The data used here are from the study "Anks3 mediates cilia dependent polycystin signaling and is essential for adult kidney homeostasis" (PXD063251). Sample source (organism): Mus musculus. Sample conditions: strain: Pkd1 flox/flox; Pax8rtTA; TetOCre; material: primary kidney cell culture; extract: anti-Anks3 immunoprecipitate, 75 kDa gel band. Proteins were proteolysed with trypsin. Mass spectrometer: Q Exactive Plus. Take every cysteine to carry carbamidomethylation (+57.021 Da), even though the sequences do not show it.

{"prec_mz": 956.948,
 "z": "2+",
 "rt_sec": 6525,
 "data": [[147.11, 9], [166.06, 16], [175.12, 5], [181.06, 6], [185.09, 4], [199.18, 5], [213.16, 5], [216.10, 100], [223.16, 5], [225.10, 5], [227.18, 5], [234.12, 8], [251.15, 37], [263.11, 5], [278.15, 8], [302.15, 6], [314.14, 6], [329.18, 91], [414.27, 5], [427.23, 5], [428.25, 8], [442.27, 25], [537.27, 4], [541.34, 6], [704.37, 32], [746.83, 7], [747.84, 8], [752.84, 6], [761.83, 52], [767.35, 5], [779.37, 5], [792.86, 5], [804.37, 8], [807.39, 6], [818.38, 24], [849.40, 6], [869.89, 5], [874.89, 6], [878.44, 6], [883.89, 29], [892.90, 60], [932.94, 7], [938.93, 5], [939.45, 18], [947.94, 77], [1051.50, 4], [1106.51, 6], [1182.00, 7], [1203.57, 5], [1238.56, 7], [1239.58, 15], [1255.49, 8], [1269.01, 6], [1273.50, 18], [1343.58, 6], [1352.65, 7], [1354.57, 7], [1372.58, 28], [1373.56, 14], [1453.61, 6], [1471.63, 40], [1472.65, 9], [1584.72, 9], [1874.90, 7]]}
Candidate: SQLIVVEEGSEPSELMK + a calcium ion in place of two protons (+37.947 Da) (site open)
Confidence: highly likely
Source protein: Scinderin (Scin, Q60604)
Position in protein: 206-222
Species: Mus musculus
Identified fragments: 216.10 (b2); 329.18 (b3); 947.94 (prec-H2O^2); 1471.63 (y13); 704.37 (y6); 1372.58 (y12); 442.27 (b4); 1273.50 (y11); 1584.72 (y14); 147.11 (y1); 278.15 (y2); 1255.49 (y11-H2O); 1354.57 (y12-H2O); 314.14 (SEP internal); 541.34 (b5); 807.39 (b7); 1453.61 (y13-H2O); 1106.51 (y10); 849.40 (y15^2); 414.27 (a4); 227.18 (LI internal); 792.86 (y14^2); 199.18 (LI-CO internal); 213.16 (IV internal); 185.09 (PS internal)